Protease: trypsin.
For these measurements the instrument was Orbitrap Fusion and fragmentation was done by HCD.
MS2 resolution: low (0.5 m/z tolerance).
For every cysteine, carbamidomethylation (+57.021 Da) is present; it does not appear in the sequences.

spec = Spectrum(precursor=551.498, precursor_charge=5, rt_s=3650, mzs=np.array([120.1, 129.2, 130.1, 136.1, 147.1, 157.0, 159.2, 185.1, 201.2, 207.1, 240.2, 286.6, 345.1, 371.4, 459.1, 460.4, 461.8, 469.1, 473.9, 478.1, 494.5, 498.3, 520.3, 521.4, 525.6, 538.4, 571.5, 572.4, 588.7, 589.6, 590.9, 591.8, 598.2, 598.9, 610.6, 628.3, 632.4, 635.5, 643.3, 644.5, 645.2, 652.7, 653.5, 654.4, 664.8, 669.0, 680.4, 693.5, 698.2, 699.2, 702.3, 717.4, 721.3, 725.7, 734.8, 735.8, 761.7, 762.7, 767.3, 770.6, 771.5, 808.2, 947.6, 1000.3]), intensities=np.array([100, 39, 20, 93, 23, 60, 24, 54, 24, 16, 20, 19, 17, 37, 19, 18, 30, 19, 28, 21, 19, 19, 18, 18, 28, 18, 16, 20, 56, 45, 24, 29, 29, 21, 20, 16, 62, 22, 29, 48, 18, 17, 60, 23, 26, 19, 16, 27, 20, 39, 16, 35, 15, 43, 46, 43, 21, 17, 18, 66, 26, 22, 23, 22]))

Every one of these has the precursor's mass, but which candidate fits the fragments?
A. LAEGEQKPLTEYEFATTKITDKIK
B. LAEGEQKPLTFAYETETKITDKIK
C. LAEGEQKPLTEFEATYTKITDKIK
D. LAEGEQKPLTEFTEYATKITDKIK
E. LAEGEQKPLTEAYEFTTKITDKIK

B, which is LAEGEQKPLTFAYETETKITDKIK. b and y ions with a match: 12 for A, 14 for B, 10 for C, 11 for D and 11 for E.

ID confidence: 99%
Identified fragments: y1+ = 147.1; y6+ = 717.4; y8++ = 473.9; y9++ = 538.4; y10++ = 588.7; y11++ = 653.5; y12++ = 734.8; y13++ = 770.6; b2+ = 185.1; b6+ = 628.3; b12++ = 643.3; y1-H2O+ = 129.2; a2+ = 157.0; F immonium = 120.1; Y immonium = 136.1